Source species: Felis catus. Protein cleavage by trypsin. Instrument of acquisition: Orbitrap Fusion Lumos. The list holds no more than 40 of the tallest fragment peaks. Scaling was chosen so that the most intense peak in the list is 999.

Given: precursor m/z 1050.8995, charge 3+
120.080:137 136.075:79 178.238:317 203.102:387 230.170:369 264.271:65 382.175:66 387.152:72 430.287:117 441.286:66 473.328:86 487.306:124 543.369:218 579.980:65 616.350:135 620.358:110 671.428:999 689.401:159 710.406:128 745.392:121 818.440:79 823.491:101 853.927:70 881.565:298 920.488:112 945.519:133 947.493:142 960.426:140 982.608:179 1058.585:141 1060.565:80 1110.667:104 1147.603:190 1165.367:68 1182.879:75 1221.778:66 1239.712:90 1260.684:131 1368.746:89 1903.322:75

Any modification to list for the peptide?
Yes. Modification list: a TMT 6/10/11-plex tag on the N-terminus and a TMT 6/10/11-plex tag on K20.

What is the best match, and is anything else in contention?
[TMT6plex]-LSIQPLTQEEFDFILSLEEK[TMT6plex]EPS
ID confidence: 0.99

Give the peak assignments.
203.102 (y2+), 689.401 (y4+), 818.440 (y5+), 947.493 (y6+), 1060.565 (y7+), 1147.603 (y8+), 1260.684 (y9+), 430.287 (b2+), 543.369 (b3+), 671.428 (b4+), 881.565 (b6+), 982.608 (b7+), 1110.667 (b8+), 1239.712 (b9+), 1368.746 (b10+), 387.152 (int. QEE), 487.306 (int. EK[TMT6plex]), 616.350 (int. EEK[TMT6plex]), 745.392 (int. EEK[TMT6plex]E), 120.080 (immonium F), 230.170 (cleaved tag)

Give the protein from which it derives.
Thymocyte nuclear protein 1 (THYN1, A0ABI7XBA0), residues 207 to 229.

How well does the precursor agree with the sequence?
Against the calculated m/z of 1050.9003, the error is -0.7 ppm.

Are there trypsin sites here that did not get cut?
1, C-terminal to K20.

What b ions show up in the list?
b2, b3, b4, b6, b7, b8, b9 and b10.